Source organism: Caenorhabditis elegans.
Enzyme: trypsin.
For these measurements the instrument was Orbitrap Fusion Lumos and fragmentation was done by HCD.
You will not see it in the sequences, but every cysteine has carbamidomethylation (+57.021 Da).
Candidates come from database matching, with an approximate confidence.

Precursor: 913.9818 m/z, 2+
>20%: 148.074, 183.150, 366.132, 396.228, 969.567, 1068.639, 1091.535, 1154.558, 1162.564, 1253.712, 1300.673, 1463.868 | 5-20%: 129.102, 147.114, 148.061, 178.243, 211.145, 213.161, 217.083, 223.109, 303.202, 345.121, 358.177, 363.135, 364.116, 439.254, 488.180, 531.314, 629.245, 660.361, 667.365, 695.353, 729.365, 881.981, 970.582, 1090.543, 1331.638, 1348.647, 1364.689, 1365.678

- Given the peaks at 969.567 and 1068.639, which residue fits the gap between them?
  That is a gap of 99.072, so it matches valine (V) (residue mass 99.068).

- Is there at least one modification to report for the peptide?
  Yes, it carries oxidation on M3.

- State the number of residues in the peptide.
  The peptide is 17 residues long.

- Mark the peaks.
  147.114 is y1 +K; 303.202 is y3 +GV; 531.314 is y5 +ID; 660.361 is y6 +E; 969.567 is y9 +PVL; 1068.639 is y10 +V; 1253.712 is y12 +GQ; 1463.868 is y14 +PL; 217.083 is b2 +SE; 364.116 is b3 +M[+15.9949]; 129.102 is y1-H2O; 881.981 is precursor-CH4SO++; 396.228 is internal-PLGQ; 439.254 is internal-PVLE; 667.365 is internal-PVLEID

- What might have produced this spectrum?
  SEM[+15.9949]PLGQVPVLEIDGVK (secure)

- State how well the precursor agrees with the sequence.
  A theoretical m/z of 913.9821 puts the error at -0.3 ppm.

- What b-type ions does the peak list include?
  b2 and b3.